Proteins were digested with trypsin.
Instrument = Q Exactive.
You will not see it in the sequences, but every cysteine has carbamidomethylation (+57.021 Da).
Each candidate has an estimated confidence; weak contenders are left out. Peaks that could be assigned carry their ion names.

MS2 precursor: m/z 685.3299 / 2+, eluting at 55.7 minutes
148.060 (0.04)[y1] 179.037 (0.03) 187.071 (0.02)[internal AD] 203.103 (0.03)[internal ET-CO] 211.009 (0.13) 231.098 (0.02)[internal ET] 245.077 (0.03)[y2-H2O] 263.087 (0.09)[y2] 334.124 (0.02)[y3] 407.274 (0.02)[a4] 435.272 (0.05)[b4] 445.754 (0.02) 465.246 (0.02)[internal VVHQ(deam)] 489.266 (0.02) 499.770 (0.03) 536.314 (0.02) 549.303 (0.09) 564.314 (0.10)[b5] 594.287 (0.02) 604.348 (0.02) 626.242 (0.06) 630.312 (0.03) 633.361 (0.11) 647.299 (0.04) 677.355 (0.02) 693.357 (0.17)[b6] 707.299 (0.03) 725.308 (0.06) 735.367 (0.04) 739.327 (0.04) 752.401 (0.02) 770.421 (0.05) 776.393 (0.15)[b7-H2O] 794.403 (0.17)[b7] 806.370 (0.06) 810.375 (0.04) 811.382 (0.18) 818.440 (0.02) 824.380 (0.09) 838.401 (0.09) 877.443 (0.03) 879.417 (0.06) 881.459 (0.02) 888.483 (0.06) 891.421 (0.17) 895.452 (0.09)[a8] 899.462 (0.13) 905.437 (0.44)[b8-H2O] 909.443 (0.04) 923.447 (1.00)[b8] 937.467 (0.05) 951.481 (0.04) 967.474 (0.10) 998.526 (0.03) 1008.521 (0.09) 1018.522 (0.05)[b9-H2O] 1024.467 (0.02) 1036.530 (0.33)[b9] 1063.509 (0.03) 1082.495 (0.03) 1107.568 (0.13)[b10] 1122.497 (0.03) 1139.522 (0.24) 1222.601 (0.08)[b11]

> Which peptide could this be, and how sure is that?
VVVHQ(deam)ETEIADE, 99%